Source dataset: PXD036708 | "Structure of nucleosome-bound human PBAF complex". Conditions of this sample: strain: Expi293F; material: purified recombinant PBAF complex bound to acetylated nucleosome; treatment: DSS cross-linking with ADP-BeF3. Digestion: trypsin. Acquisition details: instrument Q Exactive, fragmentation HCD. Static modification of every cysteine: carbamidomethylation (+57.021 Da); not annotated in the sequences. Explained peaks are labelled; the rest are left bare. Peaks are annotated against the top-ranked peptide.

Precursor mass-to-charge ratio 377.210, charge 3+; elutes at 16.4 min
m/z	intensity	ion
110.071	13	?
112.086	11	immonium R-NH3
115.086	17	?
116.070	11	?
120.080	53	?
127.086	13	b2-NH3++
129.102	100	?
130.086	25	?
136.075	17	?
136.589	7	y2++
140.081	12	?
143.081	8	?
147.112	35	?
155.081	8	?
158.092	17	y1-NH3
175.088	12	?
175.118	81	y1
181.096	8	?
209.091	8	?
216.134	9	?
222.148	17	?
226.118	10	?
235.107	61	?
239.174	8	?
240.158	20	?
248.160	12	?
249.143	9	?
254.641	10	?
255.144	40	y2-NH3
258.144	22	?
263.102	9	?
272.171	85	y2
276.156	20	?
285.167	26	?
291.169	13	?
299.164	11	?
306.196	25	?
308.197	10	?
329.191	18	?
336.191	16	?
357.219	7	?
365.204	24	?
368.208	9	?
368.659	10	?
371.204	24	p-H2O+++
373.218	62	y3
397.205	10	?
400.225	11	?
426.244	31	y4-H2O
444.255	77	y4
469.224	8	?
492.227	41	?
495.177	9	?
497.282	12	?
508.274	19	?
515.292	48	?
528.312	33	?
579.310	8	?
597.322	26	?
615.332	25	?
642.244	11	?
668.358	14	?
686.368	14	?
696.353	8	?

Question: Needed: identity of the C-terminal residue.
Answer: The residue is arginine (R).

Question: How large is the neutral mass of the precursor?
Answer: The neutral mass is 1128.608 Da, from (m/z − 1.00728) × 3.

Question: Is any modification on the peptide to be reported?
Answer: Negative.

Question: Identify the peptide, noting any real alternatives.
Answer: RLTWEATPR (probable, 85%); anything else (outside chance, 15%)

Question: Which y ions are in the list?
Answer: y1, y2, y3 and y4.